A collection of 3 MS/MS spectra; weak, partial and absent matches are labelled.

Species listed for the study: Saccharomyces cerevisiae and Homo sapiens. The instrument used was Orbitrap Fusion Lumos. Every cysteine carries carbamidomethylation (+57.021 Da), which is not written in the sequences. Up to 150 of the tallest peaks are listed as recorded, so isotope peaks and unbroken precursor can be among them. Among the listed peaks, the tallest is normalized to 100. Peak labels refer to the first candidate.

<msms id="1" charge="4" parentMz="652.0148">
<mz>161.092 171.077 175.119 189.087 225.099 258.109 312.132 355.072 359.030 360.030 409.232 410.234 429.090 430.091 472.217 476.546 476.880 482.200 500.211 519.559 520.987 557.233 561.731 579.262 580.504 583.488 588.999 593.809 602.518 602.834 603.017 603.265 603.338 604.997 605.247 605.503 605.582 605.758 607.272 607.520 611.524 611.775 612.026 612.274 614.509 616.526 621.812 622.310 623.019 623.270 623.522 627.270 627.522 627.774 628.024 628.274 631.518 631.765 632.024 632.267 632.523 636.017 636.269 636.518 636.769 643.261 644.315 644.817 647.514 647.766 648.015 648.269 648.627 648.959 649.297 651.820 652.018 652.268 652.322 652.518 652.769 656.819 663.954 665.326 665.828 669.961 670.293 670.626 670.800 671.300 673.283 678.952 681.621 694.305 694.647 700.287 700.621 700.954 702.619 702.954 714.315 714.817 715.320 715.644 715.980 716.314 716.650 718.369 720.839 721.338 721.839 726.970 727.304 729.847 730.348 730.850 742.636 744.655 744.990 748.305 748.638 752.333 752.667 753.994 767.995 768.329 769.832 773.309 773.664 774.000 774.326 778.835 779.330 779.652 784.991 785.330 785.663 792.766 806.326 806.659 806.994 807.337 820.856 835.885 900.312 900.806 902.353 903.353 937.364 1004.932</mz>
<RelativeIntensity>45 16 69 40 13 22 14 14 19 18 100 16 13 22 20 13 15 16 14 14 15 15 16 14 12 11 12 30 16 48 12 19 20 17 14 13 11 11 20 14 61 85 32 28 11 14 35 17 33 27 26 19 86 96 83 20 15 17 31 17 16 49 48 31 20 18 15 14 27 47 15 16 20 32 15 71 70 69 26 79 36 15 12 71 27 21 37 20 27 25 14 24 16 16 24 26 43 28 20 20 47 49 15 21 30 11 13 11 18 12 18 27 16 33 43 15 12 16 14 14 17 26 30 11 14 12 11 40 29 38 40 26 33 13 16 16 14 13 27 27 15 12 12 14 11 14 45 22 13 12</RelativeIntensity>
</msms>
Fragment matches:
175.119 → y1
409.232 → y3
714.315 → y11^2
476.546 → y11^3
778.835 → y12^2
519.559 → y12^3
702.619 → y17^3
748.305 → y18^3
806.326 → y20^3
604.997 → y20^4
189.087 → b2
500.211 → b5
557.233 → b6
773.309 → b8
902.353 → b9
937.364 → b17^2
621.812 → y10-98^2
665.326 → y11-98^2
729.847 → y12-98^2
769.832 → y12-18^2
171.077 → b2-18
258.109 → b3-18
482.200 → b5-18
161.092 → a2
472.217 → a5
627.522 → precursor-98^4
636.017 → precursor-64^4
647.514 → precursor-18^4
647.766 → precursor-17^4
652.018 → precursor^4
312.132 → SSH internal
410.234 → y3+i
476.880 → y11^3+i
605.247 → y20^4+i
605.503 → y20^4+2i
605.758 → y20^4+3i
622.310 → y10-98^2+i
627.774 → precursor-98^4+i
628.024 → precursor-98^4+2i
628.274 → precursor-98^4+3i
636.269 → precursor-64^4+i
636.518 → precursor-64^4+2i
636.769 → precursor-64^4+3i
648.015 → precursor-17^4+i
648.269 → precursor-17^4+2i
652.268 → precursor^4+i
652.518 → precursor^4+2i
652.769 → precursor^4+3i
665.828 → y11-98^2+i
702.954 → y17^3+i
714.817 → y11^2+i
715.320 → y11^2+2i
730.348 → y12-98^2+i
730.850 → y12-98^2+2i
748.638 → y18^3+i
779.330 → y12^2+i
806.659 → y20^3+i
806.994 → y20^3+2i
807.337 → y20^3+3i
903.353 → b9+i
Putative peptide: STSSHGTDEM[Oxidation]ESSSYRDRS[Phospho]PHR
Conf.: leaning, 65%
Alternatives: STSSHGTDEM[Oxidation]ESSS[Phospho]YRDRSPHR (doubtful, 20%); STSSHGTDEM[Oxidation]ESS[Phospho]SYRDRSPHR (doubtful, 15%)
Measured neutral mass: 2604.030 Da

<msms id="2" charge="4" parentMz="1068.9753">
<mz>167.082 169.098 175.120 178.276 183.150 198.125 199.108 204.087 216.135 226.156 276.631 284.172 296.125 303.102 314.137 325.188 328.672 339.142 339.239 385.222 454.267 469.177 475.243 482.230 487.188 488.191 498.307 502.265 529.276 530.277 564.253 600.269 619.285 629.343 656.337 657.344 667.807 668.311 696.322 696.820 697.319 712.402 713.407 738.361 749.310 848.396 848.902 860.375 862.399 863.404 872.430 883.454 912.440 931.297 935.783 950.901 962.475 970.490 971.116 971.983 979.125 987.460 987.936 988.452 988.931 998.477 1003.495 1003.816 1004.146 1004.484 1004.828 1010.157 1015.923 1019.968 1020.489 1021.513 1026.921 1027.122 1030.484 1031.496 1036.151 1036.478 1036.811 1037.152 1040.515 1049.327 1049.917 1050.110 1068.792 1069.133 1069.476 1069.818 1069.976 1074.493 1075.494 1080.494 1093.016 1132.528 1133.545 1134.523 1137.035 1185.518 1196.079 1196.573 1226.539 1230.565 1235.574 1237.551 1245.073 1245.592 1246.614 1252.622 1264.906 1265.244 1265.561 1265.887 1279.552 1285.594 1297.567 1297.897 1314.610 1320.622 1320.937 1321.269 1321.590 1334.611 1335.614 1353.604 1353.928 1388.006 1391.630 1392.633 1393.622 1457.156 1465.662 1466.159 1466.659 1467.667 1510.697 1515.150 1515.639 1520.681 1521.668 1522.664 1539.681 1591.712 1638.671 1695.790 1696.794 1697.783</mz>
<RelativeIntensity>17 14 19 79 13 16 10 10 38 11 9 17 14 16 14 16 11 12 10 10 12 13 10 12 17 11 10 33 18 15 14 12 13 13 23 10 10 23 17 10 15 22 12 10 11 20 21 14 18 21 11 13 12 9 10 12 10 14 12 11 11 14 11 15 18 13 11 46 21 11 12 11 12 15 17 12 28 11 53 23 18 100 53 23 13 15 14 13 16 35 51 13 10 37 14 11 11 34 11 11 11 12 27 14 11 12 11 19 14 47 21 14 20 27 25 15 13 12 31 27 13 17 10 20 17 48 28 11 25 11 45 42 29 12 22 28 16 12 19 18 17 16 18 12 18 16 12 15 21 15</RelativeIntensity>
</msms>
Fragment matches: none made
Putative peptide: no reliable match
Measured neutral mass: 4271.872 Da

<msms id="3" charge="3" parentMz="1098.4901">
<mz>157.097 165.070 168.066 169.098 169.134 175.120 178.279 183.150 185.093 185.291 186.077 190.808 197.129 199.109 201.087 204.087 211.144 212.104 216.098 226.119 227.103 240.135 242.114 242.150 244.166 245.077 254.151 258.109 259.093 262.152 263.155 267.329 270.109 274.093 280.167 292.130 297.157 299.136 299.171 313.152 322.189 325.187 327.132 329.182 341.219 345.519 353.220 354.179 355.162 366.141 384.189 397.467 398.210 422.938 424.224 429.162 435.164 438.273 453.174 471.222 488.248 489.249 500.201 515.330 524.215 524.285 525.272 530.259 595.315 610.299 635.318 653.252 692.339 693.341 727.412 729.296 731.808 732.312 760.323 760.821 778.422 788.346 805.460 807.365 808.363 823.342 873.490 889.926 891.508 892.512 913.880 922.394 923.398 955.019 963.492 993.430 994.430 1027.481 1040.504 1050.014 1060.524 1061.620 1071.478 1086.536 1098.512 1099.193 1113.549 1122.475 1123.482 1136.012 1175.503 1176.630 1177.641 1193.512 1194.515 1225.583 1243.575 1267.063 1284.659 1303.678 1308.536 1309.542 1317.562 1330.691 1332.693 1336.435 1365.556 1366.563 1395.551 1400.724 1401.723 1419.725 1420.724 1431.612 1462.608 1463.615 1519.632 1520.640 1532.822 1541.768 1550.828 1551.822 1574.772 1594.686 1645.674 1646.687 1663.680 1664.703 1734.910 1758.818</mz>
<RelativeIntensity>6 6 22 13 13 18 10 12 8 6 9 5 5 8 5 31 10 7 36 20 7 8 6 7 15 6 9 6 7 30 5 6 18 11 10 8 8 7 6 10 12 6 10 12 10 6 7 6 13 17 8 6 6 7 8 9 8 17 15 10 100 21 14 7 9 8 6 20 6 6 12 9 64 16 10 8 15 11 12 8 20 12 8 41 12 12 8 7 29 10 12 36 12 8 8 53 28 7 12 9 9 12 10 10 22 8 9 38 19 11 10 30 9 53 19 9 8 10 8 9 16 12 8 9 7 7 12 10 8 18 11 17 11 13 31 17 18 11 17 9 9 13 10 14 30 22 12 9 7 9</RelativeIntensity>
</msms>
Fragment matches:
175.120 → y1
262.152 → y2
488.248 → y4
635.318 → y5
692.339 → y6
807.365 → y7
922.394 → y8
993.430 → y9
1122.475 → y10
1193.512 → y11
1308.536 → y12
1365.556 → y13
1462.608 → y14
731.808 → y14^2
1519.632 → y15
760.323 → y15^2
1663.680 → y17
216.098 → b2
329.182 → b3
778.422 → b7
891.508 → b8
1061.620 → b10
1176.630 → b11
471.222 → y4-17
1175.503 → y11-18
1645.674 → y17-18
823.342 → y17-18^2
873.490 → b8-18
1332.693 → b13-98
1419.725 → b14-98
1532.822 → b15-98
199.109 → PE-28 internal
201.087 → AE internal
212.104 → GPG internal
227.103 → PE internal
242.114 → SGP internal
242.150 → QL internal
270.109 → PGD internal
299.136 → GSGP internal
322.189 → ALH internal
327.132 → GPGD internal
263.155 → y2+i
489.249 → y4+i
693.341 → y6+i
732.312 → y14^2+i
760.821 → y15^2+i
808.363 → y7+i
892.512 → b8+i
923.398 → y8+i
994.430 → y9+i
1123.482 → y10+i
1177.641 → b11+i
1194.515 → y11+i
1309.542 → y12+i
1366.563 → y13+i
1420.724 → b14-98+i
1463.615 → y14+i
1520.640 → y15+i
1646.687 → y17-18+i
1664.703 → y17+i
Putative peptide: SQLQALHIGLDS[Phospho]SSIGSGPGDAEADDGFPESR
Conf.: doubtful, 35%
Alternatives: SQLQALHIGLDSS[Phospho]SIGSGPGDAEADDGFPESR (doubtful, 30%); SQLQALHIGLDSSSIGS[Phospho]GPGDAEADDGFPESR (doubtful, 25%); SQLQALHIGLDSSS[Phospho]IGSGPGDAEADDGFPESR (doubtful, 10%)
Measured neutral mass: 3292.448 Da